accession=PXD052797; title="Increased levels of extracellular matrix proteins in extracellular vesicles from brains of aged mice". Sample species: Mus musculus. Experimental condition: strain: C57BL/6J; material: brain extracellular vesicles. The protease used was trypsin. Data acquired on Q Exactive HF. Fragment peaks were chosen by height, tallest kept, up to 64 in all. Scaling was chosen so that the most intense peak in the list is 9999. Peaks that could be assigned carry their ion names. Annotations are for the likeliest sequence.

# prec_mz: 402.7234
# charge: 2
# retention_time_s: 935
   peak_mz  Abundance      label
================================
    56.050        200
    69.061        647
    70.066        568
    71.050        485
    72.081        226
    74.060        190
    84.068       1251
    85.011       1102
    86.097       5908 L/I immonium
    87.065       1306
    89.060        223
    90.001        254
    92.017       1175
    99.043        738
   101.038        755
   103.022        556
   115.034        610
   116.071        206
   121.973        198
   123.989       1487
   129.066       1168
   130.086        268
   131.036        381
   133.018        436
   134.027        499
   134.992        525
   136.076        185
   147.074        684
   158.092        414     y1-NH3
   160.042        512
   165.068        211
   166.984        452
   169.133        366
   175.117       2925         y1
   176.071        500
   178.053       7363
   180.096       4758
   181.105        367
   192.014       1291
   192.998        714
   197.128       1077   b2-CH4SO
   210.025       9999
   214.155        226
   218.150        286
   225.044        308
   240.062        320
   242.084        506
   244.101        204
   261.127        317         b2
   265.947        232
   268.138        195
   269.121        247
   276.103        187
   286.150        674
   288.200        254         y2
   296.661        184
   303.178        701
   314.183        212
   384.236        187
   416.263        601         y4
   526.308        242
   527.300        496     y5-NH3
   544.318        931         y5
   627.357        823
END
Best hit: M(+15.99)IQGALR
Confidence: probable, 85%
Other candidates: LM(+15.99)QAAVR - unlikely, 10%
More than one sequence is compatible with the scan.
PTMs: oxidation on M1; Formula: C33H61N11O10S; Calculated monoisotopic mass: 803.4324 Da; Matched intensity: 21%; Bonds covered: 4 of 6; From protein: Beta-1,3-N-acetylglucosaminyltransferase manic fringe (Mfng, O09008); Protein positions: 34-40; Taxon: Mus musculus; Precursor neutral mass: 803.432 Da; Residues the ladder does not order: M1-I2, G4-A5